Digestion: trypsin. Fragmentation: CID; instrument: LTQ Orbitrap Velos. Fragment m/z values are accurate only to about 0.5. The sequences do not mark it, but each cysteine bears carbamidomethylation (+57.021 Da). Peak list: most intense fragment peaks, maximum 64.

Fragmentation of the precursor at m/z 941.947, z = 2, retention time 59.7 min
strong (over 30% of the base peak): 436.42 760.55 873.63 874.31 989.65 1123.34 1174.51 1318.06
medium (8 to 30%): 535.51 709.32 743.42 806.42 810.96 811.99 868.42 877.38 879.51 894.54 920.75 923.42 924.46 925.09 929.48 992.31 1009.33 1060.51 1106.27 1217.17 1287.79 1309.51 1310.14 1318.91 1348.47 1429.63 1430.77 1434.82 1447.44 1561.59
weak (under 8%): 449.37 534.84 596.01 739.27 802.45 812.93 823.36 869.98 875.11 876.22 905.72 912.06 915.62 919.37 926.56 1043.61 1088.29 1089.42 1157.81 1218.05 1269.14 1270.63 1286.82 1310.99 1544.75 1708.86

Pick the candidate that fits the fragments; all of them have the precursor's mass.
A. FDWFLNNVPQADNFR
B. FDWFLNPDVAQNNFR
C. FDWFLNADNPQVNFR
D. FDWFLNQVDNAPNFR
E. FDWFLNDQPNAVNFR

C, namely FDWFLNADNPQVNFR. Matches (b and y ions) = 14 for A, 15 for B, 22 for C, 14 for D and 16 for E.

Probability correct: 99%
Annotated peaks: 436.42 [y3], 535.51 [y4], 760.55 [y6], 874.31 [y7], 989.65 [y8], 1060.51 [y9], 1174.51 [y10], 1287.79 [y11], 1434.82 [y12], 810.96 [y13^2+], 868.42 [y14^2+], 449.37 [b3], 709.32 [b5], 823.36 [b6], 894.54 [b7], 1009.33 [b8], 1123.34 [b9], 1348.47 [b11], 1561.59 [b13], 1708.86 [b14], 743.42 [y6-NH3], 1043.61 [y9-NH3], 1270.63 [y11-NH3], 806.42 [b6-NH3], 877.38 [b7-NH3], 1429.63 [b12-H2O], 1430.77 [b12-NH3], 1544.75 [b13-NH3], 875.11 [y7 isotope]